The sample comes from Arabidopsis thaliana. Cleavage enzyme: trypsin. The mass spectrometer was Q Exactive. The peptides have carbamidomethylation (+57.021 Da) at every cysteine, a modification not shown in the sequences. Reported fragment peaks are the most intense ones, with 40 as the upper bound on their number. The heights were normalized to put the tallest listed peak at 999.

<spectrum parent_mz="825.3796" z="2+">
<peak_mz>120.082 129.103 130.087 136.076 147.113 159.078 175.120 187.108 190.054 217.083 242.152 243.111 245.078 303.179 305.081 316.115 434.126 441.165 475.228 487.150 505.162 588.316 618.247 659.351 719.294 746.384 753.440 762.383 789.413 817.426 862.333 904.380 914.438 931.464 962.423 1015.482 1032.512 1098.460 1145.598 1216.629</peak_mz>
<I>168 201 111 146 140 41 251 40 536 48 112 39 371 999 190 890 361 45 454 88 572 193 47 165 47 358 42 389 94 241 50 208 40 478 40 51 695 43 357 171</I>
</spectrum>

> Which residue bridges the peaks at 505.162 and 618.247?
Difference 113.085, in line with leucine or isoleucine (L/I) (residue mass 113.084).

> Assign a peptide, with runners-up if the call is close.
[Acetyl]-M[Oxidation]DEALTNASAIGDQR (0.99)

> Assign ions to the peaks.
159.078 [internal-AS] | 175.120 [y1+] | 190.054 [b1+] | 217.083 [internal-DE-CO] | 242.152 [internal-AIG] | 245.078 [internal-DE] | 303.179 [y2+] | 305.081 [b2+] | 316.115 [internal-DEA] | 434.126 [b3+] | 441.165 [b4-CH4SO+] | 475.228 [y4+] | 487.150 [b4-H2O+] | 505.162 [b4+] | 588.316 [y5+] | 618.247 [b5+] | 659.351 [y6+] | 719.294 [b6+] | 746.384 [y7+] | 817.426 [y8+] | 904.380 [b8+] | 914.438 [y9-NH3+] | 931.464 [y9+] | 1015.482 [y10-NH3+] | 1032.512 [y10+] | 1145.598 [y11+] | 1216.629 [y12+]